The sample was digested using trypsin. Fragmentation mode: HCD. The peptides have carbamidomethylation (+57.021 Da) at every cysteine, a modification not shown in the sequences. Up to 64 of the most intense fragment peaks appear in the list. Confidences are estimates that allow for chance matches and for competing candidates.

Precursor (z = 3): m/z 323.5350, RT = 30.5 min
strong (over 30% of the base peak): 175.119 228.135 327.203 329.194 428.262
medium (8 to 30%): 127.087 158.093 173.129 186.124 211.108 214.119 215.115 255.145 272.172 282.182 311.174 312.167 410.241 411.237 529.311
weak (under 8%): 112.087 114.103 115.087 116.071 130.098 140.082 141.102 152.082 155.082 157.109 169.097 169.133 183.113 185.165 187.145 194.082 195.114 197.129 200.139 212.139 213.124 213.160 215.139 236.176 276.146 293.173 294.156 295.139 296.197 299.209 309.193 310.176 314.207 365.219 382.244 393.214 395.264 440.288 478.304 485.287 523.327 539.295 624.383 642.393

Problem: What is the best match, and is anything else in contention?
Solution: LNVITVGPR, probability 99%

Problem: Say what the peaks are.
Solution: 175.119 [y1] | 272.172 [y2] | 329.194 [y3] | 428.262 [y4] | 529.311 [y5] | 642.393 [y6] | 228.135 [b2] | 327.203 [b3] | 440.288 [b4] | 157.109 [y1-H2O] | 158.093 [y1-NH3] | 255.145 [y2-NH3] | 312.167 [y3-NH3] | 411.237 [y4-NH3] | 624.383 [y6-H2O] | 211.108 [b2-NH3] | 309.193 [b3-H2O] | 310.176 [b3-NH3] | 523.327 [b5-H2O] | 200.139 [a2] | 299.209 [a3] | 127.087 [int GP-CO] | 155.082 [int GP] | 185.165 [int VI-CO] | 186.124 [int NV-CO] | 187.145 [int IT-CO] | 197.129 [int IT-H2O] | 213.160 [int VI] | 214.119 [int NV] | 215.139 [int IT] | 296.197 [int VIT-H2O] | 314.207 [int VIT] | 112.087 [imm. R-NH3]

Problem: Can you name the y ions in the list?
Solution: y1, y2, y3, y4, y5 and y6.